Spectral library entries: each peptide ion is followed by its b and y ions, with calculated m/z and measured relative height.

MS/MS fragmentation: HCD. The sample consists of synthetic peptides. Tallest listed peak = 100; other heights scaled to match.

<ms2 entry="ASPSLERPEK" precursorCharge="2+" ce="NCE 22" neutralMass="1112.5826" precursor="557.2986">
<peak_mz>159.08 373.21 478.26 521.78 529.31 585.29 658.35 771.44 858.47 955.52</peak_mz>
<rel_int>3 2 100 6 3 1 3 1 2 3</rel_int>
<ion>"b2" "y3" "y8²⁺" "y9²⁺" "y4" "b6" "y5" "y6" "y7" "y8"</ion>
</ms2>

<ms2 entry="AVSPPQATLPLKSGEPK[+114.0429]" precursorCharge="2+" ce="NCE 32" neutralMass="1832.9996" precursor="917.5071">
<peak_mz>171.11 258.14 261.16 355.20 358.21 544.27 631.30 651.35 740.41 752.39 759.40 788.94 832.45 865.48 969.54 1082.62 1183.67 1254.71 1382.76 1476.81 1479.82 1576.87</peak_mz>
<rel_int>4 3 7 3 100 2 4 3 6 2 7 58 2 3 33 7 8 6 2 5 16 3</rel_int>
<ion>"b2" "b3" "y1" "b4" "y2" "y4" "y5" "b7" "y13²⁺" "b8" "y6" "y14²⁺" "y15²⁺" "b9" "y8" "y9" "y10" "y11" "y12" "b15" "y13" "y14"</ion>
</ms2>

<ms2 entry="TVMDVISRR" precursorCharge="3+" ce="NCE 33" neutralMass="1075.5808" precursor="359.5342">
<peak_mz>175.12 201.12 209.63 266.17 315.71 373.22 418.25 438.74 488.27 531.34 630.40 745.43</peak_mz>
<rel_int>100 16 2 6 78 22 14 77 9 12 4 6</rel_int>
<ion>"y1" "b2" "y3²⁺" "y4²⁺" "y5²⁺" "y6²⁺" "y3" "y7²⁺" "y8²⁺" "y4" "y5" "y6"</ion>
</ms2>

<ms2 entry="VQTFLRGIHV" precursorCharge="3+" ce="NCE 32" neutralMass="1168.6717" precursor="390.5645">
<peak_mz>118.09 228.13 255.15 291.18 329.18 347.72 368.23 421.26 425.25 471.78 526.80 535.81 581.35 694.44 802.46 841.50 915.54 942.55</peak_mz>
<rel_int>14 24 100 3 1 8 4 19 12 56 30 11 14 30 1 35 2 14</rel_int>
<ion>"y1" "b2" "y2" "y5²⁺" "b3" "y6²⁺" "y3" "y7²⁺" "y4" "y8²⁺" "b9²⁺" "y9²⁺" "y5" "y6" "b7" "y7" "b8" "y8"</ion>
</ms2>

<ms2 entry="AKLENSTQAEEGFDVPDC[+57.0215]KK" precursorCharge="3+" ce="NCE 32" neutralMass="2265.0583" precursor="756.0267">
<peak_mz>147.11 200.14 275.21 313.22 324.16 372.70 373.70 431.21 435.24 436.73 442.27 472.25 504.74 533.26 536.77 550.27 556.31 597.78 601.29 629.80 643.34 647.32 662.30 697.82 744.39 746.39 760.85 812.37 855.89 861.41 872.45 912.91 943.48 977.43 1008.48 1033.97 1065.50 1072.53 1194.55 1201.57 1258.59 1323.59 1394.63 1520.69 1522.68 1619.75</peak_mz>
<rel_int>4 15 4 5 13 1 6 2 19 4 5 13 3 5 3 7 4 2 3 2 4 100 2 3 5 25 2 2 1 25 14 3 14 4 9 8 21 11 10 5 6 6 5 4 3 1</rel_int>
<ion>"y1" "b2" "y2" "b3" "y5²⁺" "b7²⁺" "y6²⁺" "y7²⁺" "y3" "b8²⁺" "b4" "b9²⁺" "y8²⁺" "y9²⁺" "b10²⁺" "y4" "b5" "y10²⁺" "b11²⁺" "b12²⁺" "b6" "y5" "y11²⁺" "y12²⁺" "b7" "y6" "b14²⁺" "y14²⁺" "y15²⁺" "y7" "b8" "y16²⁺" "b9" "y17²⁺" "y8" "y18²⁺" "y9" "b10" "y10" "b11" "b12" "y11" "y12" "b14" "y13" "b15"</ion>
</ms2>

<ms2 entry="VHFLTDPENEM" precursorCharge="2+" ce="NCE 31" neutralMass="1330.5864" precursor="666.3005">
<peak_mz>150.06 237.13 279.10 384.20 393.14 405.71 497.29 527.25 591.77 598.33 619.24 713.36 810.41 939.46 1053.50 1182.54</peak_mz>
<rel_int>52 55 12 51 15 7 27 29 17 16 21 100 7 46 36 13</rel_int>
<ion>"y1" "b2" "y2" "b3" "y3" "b7²⁺" "b4" "b9²⁺" "b10²⁺" "b5" "y5" "b6" "b7" "b8" "b9" "b10"</ion>
</ms2>

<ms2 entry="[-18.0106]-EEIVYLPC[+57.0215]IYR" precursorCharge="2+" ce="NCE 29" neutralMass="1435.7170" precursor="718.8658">
<peak_mz>175.12 241.08 338.18 354.17 354.68 411.22 451.27 453.23 611.30 616.30 708.35 729.38 821.43 984.50 1083.57</peak_mz>
<rel_int>3 1 3 34 7 3 1 65 2 19 100 1 40 55 5</rel_int>
<ion>"y1" "b2" "y2" "b3" "y5²⁺" "y6²⁺" "y3" "b4" "y4" "b5" "y5" "b6" "y6" "y7" "y8"</ion>
</ms2>